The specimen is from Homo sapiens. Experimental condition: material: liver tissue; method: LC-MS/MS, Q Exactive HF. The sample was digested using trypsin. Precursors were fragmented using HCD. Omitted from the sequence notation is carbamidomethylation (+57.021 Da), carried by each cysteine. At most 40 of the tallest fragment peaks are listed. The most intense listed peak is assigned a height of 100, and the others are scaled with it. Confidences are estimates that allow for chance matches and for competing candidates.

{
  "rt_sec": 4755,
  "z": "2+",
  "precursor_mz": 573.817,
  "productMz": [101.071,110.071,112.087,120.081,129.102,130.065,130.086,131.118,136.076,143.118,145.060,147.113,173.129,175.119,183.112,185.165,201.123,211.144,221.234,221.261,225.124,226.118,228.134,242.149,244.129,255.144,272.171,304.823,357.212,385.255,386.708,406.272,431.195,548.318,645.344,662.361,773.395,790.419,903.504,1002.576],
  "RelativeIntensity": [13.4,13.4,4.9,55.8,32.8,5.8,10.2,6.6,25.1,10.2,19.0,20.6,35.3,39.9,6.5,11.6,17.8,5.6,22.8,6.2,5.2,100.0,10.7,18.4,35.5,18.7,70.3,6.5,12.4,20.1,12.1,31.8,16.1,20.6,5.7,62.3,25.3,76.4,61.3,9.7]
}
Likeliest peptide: [Carbamyl]-TVLQNYLPR
Confidence: 99%
Other possibilities: none found
PTMs: carbamylation on the N-terminus; Calculated mass: 1145.6193 Da; Matched intensity: 65%; Cleavages seen: 8 of 8; Species: Homo sapiens; Stretches of unproven order: none
Assigned peaks: 175.119: y1 | 272.171: y2 | 385.255: y3 | 548.318: y4 | 662.361: y5 | 790.419: y6 | 903.504: y7 | 1002.576: y8 | 145.060: b1 | 244.129: b2 | 357.212: b3 | 255.144: y2-NH3 | 773.395: y6-NH3 | 226.118: b2-H2O | 211.144: internal LP | 242.149: internal LQ | 101.071: immonium Q | 112.087: immonium R-NH3 | 136.076: immonium Y